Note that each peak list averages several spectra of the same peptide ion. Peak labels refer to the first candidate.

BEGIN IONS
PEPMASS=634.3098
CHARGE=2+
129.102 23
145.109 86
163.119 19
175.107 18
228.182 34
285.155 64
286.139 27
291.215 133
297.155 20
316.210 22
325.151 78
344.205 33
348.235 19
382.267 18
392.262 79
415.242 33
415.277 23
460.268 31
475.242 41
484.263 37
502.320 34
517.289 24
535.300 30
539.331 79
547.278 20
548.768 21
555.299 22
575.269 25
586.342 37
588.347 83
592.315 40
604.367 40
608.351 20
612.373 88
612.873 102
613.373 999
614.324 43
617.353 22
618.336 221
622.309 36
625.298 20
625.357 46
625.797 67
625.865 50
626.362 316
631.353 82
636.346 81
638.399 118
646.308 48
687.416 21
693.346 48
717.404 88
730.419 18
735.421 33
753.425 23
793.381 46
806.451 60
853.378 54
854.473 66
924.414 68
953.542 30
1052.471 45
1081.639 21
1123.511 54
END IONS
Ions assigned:
475.242 y3 +WNR
622.309 y4 +F
693.346 y5 +A
853.378 y6 +C[Carbamidomethyl]
924.414 y7 +A
1052.471 y8 +Q
344.205 b2 +[iTRAQ4plex]-AQ
415.242 b3 +A
575.269 b4 +C[Carbamidomethyl]
646.308 b5 +A
793.381 b6 +F
316.210 a2
547.278 a4
625.298 prec-H2O^2
625.797 prec-NH3^2
145.109 whole tag
Suggested sequence: [iTRAQ4plex]-AQAC[Carbamidomethyl]AFWNR, probability 90%
Mods: an iTRAQ 4-plex tag on the N-terminus and carbamidomethylation on C4 | Intensity explained: 16% | Bonds covered: 6 of 8 | Stretches of unproven order: W7-R9

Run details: Sampled organism(s): Plasmodium falciparum. Peptides were fragmented with HCD.